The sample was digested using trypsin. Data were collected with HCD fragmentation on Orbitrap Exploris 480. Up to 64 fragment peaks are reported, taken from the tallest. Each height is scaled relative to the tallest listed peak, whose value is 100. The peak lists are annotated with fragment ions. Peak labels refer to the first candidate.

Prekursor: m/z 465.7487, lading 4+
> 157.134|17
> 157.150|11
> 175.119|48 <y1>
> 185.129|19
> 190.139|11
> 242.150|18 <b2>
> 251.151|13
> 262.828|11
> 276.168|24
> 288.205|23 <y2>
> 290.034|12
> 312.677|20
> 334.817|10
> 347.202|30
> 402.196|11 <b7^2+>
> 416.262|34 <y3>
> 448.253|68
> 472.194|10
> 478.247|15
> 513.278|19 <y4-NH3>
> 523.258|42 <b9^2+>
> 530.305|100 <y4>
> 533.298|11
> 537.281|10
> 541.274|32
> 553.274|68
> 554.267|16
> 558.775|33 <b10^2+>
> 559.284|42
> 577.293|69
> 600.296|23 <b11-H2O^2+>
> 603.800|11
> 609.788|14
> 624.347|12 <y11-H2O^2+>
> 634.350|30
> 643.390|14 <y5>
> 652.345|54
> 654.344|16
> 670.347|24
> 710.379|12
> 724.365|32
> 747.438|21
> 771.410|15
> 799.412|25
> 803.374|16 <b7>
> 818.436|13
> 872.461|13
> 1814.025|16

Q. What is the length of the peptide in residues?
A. 16 amino acid residues.

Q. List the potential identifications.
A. LQSEHAHLEATINQLR - 99%